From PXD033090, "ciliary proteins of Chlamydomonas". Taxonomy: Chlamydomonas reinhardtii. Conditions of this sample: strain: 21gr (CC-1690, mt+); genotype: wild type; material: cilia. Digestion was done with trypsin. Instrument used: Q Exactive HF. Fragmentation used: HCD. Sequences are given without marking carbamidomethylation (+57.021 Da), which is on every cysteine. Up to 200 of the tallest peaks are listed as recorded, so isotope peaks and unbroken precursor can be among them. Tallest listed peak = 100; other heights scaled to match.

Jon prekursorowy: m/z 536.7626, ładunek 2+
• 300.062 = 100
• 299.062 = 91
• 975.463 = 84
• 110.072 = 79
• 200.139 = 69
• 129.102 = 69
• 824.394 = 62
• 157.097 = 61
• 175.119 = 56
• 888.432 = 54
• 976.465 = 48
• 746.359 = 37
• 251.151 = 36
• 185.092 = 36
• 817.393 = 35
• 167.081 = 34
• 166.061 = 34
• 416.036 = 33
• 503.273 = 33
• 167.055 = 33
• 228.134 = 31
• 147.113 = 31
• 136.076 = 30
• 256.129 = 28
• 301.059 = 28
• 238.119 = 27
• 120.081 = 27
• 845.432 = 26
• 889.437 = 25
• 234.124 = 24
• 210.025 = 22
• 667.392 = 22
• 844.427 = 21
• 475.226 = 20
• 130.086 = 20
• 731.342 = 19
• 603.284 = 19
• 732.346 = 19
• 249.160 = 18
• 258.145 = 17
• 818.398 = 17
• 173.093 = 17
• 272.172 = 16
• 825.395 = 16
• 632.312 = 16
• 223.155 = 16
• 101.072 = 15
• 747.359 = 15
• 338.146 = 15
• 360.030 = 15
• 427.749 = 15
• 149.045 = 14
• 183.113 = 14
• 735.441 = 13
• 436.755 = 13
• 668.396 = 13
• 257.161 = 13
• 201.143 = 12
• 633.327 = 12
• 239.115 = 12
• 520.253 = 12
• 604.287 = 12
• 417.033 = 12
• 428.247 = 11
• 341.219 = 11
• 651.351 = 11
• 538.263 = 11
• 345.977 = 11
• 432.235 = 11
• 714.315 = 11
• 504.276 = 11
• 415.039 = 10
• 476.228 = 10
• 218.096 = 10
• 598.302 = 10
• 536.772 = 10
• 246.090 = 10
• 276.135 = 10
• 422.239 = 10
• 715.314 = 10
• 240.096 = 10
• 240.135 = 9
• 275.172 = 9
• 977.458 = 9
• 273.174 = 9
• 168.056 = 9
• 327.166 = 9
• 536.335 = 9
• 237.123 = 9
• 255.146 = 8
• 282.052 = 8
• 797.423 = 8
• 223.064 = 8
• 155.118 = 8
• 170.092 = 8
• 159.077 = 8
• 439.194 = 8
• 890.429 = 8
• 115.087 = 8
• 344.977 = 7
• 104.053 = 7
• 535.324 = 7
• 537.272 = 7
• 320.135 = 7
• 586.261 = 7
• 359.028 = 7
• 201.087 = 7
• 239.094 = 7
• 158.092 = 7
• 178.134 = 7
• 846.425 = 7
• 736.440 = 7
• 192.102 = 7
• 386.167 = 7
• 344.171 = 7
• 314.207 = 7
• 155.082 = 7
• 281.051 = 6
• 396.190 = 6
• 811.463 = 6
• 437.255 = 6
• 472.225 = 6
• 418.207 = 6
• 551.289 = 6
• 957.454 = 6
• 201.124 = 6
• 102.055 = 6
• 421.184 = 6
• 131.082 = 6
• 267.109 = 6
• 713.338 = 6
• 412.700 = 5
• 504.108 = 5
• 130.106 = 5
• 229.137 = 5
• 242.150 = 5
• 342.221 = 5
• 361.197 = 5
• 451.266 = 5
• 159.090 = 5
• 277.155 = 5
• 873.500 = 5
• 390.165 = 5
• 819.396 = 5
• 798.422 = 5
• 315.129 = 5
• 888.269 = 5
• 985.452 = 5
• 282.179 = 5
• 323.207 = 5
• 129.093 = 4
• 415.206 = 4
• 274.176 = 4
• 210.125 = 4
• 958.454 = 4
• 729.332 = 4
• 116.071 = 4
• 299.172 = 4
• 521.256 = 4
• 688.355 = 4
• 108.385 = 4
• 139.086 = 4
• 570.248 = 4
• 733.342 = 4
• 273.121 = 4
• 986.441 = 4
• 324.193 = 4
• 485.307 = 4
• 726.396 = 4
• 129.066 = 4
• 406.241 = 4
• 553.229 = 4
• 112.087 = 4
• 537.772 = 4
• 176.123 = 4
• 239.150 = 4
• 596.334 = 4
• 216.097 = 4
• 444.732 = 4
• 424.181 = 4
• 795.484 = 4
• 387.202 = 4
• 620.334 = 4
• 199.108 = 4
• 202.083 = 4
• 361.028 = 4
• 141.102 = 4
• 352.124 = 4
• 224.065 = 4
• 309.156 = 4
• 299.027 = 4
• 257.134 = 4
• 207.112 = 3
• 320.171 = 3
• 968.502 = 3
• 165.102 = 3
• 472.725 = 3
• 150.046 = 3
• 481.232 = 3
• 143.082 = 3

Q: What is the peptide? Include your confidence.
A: PSAANEAAWR (confidence 99%)

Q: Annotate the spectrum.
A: 175.119 y1, 361.197 y2, 432.235 y3, 503.273 y4, 632.312 y5, 746.359 y6, 817.393 y7, 888.432 y8, 975.463 y9, 185.092 b2, 256.129 b3, 327.166 b4, 570.248 b6, 158.092 y1-NH3, 344.171 y2-NH3, 415.206 y3-NH3, 729.332 y6-NH3, 957.454 y9-H2O, 167.081 b2-H2O, 238.119 b3-H2O, 309.156 b4-H2O, 424.181 b5-NH3, 553.229 b6-NH3, 157.097 a2, 228.134 a3, 299.172 a4, 315.129 int ANE, 386.167 int AANE, 102.055 immonium E, 112.087 immonium R-NH3, 159.090 immonium W, 176.123 y1 13C, 229.137 a3 13C, 257.134 b3 13C, 504.276 y4 13C, 747.359 y6 13C, 818.398 y7 13C, 819.396 y7 13C2, 889.437 y8 13C, 958.454 y9-H2O 13C, 976.465 y9 13C

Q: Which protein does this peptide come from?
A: EF-hand domain-containing protein (CHLRE_14g618750v5, A0A2K3CXT1), residues 471 to 480.

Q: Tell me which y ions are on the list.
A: y1, y2, y3, y4, y5, y6, y7, y8 and y9.

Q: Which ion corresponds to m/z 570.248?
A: The peak at m/z 570.248 is the ion b6, which here means the first 6 residues (PSAANE), charge 1+.